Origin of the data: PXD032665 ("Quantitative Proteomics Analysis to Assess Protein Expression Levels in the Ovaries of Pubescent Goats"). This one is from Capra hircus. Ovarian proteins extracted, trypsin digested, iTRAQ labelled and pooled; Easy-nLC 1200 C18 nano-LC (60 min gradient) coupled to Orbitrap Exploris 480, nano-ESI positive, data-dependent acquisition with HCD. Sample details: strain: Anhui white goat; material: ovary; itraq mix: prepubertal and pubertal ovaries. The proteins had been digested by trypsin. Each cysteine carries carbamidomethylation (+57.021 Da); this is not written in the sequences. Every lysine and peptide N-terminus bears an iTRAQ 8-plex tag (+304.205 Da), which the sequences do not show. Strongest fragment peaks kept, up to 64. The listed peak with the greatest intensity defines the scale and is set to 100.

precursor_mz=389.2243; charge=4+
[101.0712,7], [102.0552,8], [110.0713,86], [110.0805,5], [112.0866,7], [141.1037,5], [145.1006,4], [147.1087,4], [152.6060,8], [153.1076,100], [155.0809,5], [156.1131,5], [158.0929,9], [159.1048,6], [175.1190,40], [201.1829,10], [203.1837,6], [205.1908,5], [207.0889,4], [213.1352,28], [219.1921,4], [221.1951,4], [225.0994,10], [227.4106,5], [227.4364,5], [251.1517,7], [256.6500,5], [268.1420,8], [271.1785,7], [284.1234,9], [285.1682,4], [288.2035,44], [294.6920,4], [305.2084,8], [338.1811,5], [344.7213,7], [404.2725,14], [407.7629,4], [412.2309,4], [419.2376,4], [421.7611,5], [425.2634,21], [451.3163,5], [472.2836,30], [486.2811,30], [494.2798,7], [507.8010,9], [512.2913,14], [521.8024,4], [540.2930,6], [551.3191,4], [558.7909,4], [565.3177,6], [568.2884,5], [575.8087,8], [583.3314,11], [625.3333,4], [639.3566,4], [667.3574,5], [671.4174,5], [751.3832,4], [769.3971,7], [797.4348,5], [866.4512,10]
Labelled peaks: y1 +R = 175.1190 | y2 +L = 288.2035 | y3 +H = 425.2634 | y3^2 = 213.1352 | y4 +S = 512.2913 | y4^2 = 256.6500 | y5 +A = 583.3314 | y7 +GE = 769.3971 | y8 +P = 866.4512 | y10^2 +QR = 575.8087 | b3^2 +VQR = 344.7213 | b5^2 +PG = 421.7611 | b6^2 +E = 486.2811 | b7^2 +A = 521.8024 | b8^2 +S = 565.3177 | y1-NH3 = 158.0929 | y2-NH3 = 271.1785 | y4-H2O = 494.2798 | y7-H2O = 751.3832 | b3-NH3 = 671.4174 | b9-NH3^2 = 625.3333 | internal-PG = 155.0809 | internal-SH-H2O = 207.0889 | internal-SH = 225.0994 | internal-HL = 251.1517 | internal-PGE = 284.1234 | internal-QR = 285.1682 | internal-SHL = 338.1811 | imm Q = 101.0712 | imm E = 102.0552 | imm H = 110.0713 | imm R-NH3 = 112.0866
Peptide: VQRPGEASHLR (very strong, 99%)
Calculated monoisotopic mass: 1552.8741 Da
Organism: Capra hircus
Neutral mass: 1552.868 Da
Residues whose order the peaks leave open: Q2-R3